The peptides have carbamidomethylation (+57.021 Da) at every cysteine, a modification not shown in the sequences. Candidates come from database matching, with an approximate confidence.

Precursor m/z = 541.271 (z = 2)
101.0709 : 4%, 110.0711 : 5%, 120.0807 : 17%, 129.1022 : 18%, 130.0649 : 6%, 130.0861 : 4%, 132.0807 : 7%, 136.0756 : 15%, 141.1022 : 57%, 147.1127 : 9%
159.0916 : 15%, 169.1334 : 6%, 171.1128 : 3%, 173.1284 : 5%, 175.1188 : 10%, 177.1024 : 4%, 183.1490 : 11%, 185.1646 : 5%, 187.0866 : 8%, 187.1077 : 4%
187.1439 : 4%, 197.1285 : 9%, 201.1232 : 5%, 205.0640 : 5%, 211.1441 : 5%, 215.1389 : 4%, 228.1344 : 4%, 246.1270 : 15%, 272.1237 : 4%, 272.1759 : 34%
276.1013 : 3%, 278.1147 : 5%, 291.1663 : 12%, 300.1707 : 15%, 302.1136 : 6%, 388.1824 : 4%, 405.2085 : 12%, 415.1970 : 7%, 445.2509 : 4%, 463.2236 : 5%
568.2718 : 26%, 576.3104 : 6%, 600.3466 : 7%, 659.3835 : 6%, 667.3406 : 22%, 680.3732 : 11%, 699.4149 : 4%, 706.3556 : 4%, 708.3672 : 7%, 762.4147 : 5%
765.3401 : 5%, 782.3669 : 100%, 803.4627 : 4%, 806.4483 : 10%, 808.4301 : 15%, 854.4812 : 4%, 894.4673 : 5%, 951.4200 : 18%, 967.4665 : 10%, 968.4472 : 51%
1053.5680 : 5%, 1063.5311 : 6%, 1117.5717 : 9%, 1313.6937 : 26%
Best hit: IWDVYNSGK 0.99
Explained intensity: 52% | Backbone bonds with an ion: 7 of 8 | Order not fixed by the main ion series: S7-G8
Annotation: {"y1-H2O": 129.1022, "y1-NH3": 130.0861, "immonium Y": 136.0756, "y1": 147.1127, "immonium W": 159.0916, "y2-NH3": 187.1077, "a2": 272.1759, "int. YN": 278.1147, "y3": 291.1663, "b2": 300.1707, "int. WD": 302.1136, "y4-NH3": 388.1824, "y4": 405.2085, "b3": 415.1970, "y5": 568.2718, "y6": 667.3406, "y7-NH3": 765.3401, "y7": 782.3669, "y8-NH3": 951.4200, "y8": 968.4472}

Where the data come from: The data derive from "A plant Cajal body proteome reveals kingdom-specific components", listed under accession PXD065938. The biological source of the sample is Nicotiana benthamiana. The sample: material: leaf nuclear fractions and isolated Cajal bodies; extract: fluorescence-activated sorted nuclei and particles, crosslink reversed; method: label-free, Orbitrap Exploris 480, top20 HCD; pooled peak list. Proteins were subjected to digestion with trypsin. Charge deconvolution was applied to those fragments whose charge was readable.